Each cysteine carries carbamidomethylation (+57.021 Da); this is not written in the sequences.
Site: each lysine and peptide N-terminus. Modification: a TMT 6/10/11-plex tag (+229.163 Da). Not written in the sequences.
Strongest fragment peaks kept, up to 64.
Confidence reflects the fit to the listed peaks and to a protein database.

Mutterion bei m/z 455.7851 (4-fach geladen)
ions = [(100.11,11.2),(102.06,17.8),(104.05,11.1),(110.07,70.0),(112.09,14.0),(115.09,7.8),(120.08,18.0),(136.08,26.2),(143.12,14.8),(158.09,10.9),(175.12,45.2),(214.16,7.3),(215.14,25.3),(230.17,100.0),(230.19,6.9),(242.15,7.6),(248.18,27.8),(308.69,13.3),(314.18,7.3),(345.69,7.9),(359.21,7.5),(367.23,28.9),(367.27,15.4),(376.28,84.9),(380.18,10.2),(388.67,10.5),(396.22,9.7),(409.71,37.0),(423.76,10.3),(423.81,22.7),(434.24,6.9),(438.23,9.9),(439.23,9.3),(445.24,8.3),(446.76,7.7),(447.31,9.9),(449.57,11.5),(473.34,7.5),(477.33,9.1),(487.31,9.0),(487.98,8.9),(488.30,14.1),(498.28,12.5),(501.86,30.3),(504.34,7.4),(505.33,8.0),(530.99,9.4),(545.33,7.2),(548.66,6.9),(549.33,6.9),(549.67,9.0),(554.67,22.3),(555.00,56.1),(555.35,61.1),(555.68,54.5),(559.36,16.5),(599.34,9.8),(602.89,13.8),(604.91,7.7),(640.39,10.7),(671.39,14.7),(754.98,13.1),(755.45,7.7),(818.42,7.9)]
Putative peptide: RTESDGVLKK, 99%
PTMs: only the fixed ones; Molecular formula: C71[13C]12H145N18[15N]3O23; Calculated mass: 1819.1136 Da; Intensity explained: 34%; Bond coverage: 8 of 9; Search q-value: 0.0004; From protein: A-kinase anchoring protein 13 (AKAP13, A0A8V0ZBV8); Protein positions: 2361-2370; Protein's organism: Gallus gallus; Measured neutral mass: 1819.111 Da; Order not fixed by the main ion series: R1-T2
Fragment ions: 376.28 is y1, 367.27 is y2^2+, 423.81 is y3^2+, 473.34 is y4^2+, 501.86 is y5^2+, 559.36 is y6^2+, 602.89 is y7^2+, 487.31 is b2, 308.69 is b3^2+, 818.42 is b5, 409.71 is b5^2+, 438.23 is b6^2+, 599.34 is b3-NH3, 102.06 is E immonium, 112.09 is R-NH3 immonium, 230.17 is intact tag

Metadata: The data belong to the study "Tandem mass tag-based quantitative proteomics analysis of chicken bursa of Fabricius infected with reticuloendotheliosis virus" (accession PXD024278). The sample material stems from Gallus gallus. Enzyme: trypsin. Measured on Q Exactive Plus (HCD).